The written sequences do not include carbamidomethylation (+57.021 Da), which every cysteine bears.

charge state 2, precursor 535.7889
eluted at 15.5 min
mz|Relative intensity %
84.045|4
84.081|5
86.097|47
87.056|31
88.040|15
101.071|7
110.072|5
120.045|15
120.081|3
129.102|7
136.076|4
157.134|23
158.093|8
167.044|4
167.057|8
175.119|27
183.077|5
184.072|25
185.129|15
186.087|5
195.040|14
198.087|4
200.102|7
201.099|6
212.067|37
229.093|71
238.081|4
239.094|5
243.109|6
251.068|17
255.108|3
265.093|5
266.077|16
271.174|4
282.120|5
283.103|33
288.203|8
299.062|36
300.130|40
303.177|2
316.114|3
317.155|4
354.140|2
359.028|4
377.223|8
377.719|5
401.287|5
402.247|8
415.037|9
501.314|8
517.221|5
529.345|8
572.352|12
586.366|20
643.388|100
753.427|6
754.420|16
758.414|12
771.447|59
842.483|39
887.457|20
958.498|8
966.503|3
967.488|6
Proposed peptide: NNAQGGGALLR
Probability: 0.99
Alternatives: none in contention
Calculated monoisotopic mass: 1069.5629 Da | Precursor mass error: +0.4 ppm | Explained intensity: 66% | Bonds covered: 8 of 10 | Protein: TonB-dependent receptor (MXAN_6579, Q1CY23) | Organism: Myxococcus xanthus | Stretches of unproven order: G7-A8
Matched peaks:
84.045 → imm Q-NH3
86.097 → imm L/I
87.056 → a1
101.071 → imm Q
157.134 → int AL-CO
158.093 → y1-NH3
175.119 → y1
185.129 → int AL
186.087 → int NA
200.102 → int AQ
201.099 → a2
212.067 → b2-NH3
229.093 → b2
243.109 → int QGG
271.174 → y2-NH3
282.120 → b3-H2O
283.103 → b3-NH3
288.203 → y2
300.130 → b3
401.287 → y3
529.345 → y5
586.366 → y6
643.388 → y7
754.420 → y8-NH3
771.447 → y8
842.483 → y9

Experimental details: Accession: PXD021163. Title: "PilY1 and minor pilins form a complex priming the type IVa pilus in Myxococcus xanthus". The sample analysed here came from Myxococcus xanthus DK 1622. The protease used was trypsin. Mass spectrometer: Q Exactive.